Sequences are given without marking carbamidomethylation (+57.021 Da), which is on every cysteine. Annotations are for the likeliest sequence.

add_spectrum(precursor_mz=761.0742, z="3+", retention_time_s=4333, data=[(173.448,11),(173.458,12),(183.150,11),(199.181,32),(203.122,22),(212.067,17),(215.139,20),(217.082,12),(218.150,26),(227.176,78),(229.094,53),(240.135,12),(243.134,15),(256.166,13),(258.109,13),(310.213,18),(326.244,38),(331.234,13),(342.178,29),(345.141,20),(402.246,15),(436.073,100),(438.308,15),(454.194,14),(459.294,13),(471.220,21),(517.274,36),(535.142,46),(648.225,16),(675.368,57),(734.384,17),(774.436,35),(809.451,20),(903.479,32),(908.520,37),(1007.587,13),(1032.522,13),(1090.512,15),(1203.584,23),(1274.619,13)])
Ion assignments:
y2 218.150
y3 331.234
y4 459.294
y6 675.368
y7 774.436
y8 903.479
y9 1032.522
y11 1203.584
y12 1274.619
b2 229.094
b3 342.178
b4 471.220
b7 809.451
b8 908.520
b9 1007.587
b2-NH3 212.067
b4-NH3 454.194
int(IE-CO) 215.139
int(SE) 217.082
int(IE) 243.134
int(EQ) 258.109
int(PIV) 310.213
int(SEQ) 345.141
int(KPIV) 438.308
Assignment: NNIEKPIVVAGNEEVSEQIAK - almost certain
Chemical formula: C98H165N27O35; Theoretical neutral mass: 2280.1961 Da; Precursor mass error: +2.0 ppm; Cleavages seen: 14 of 20; Taxon: Fusobacterium nucleatum; Order not fixed by the main ion series: K5-I7, G11-N12, S16-E17, A20-K21

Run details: Sample from Fusobacterium nucleatum subsp. nucleatum ATCC 23726. Sample details: strain: ATCC 23726; material: cells; genome: NZ_CP028109.1. Cleavage enzyme: trypsin. Spectra were recorded on Orbitrap Fusion using HCD fragmentation.